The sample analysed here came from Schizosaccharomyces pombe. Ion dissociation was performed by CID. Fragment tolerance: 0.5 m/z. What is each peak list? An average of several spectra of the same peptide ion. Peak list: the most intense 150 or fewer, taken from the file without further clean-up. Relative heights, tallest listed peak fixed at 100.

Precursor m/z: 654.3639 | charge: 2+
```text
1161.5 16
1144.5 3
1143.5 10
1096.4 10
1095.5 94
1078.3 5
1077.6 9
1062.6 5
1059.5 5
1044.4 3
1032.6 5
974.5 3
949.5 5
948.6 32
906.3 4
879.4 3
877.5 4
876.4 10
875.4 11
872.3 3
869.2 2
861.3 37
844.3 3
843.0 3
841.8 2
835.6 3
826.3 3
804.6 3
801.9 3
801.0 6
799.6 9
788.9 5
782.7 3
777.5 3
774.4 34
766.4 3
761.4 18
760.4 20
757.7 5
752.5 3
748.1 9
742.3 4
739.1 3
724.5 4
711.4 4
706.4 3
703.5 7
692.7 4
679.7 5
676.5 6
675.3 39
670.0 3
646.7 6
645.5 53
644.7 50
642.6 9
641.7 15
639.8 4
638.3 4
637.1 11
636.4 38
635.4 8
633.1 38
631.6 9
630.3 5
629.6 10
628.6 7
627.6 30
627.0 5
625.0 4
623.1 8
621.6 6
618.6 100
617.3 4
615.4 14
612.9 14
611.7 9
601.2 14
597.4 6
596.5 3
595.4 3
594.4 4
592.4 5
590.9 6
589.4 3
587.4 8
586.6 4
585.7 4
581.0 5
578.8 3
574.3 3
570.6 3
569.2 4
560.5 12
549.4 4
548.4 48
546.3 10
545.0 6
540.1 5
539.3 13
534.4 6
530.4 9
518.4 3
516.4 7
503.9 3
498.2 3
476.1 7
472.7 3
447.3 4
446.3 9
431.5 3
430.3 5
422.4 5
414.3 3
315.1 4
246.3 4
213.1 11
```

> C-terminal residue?
Lysine [K].

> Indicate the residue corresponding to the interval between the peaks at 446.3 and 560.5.
Taking the difference yields 114.2, in agreement with asparagine (N), residue mass 114.0.

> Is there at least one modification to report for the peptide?
No, none to report.

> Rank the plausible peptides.
  IVFSSVDNSLVK - high

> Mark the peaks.
- b2, 213.1
- y4, 446.3
- y10-H2O^2, 539.3
- y10^2, 548.4
- y5, 560.5
- b6-H2O, 615.4
- b6, 633.1
- p-H2O^2, 645.5
- y6, 675.3
- b7, 748.1
- y7, 774.4
- y8, 861.3
- y9, 948.6
- b10-H2O, 1044.4
- b10, 1062.6
- y10, 1095.5
- y10 M+1, 1096.4
- b11-H2O, 1143.5
- b11, 1161.5

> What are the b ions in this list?
b2, b6, b7, b10 and b11.

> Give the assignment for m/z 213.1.
That peak, m/z 213.1, is b2: the first 2 residues (IV), charge 1+.

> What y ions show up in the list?
y4, y5, y6, y7, y8, y9 and y10.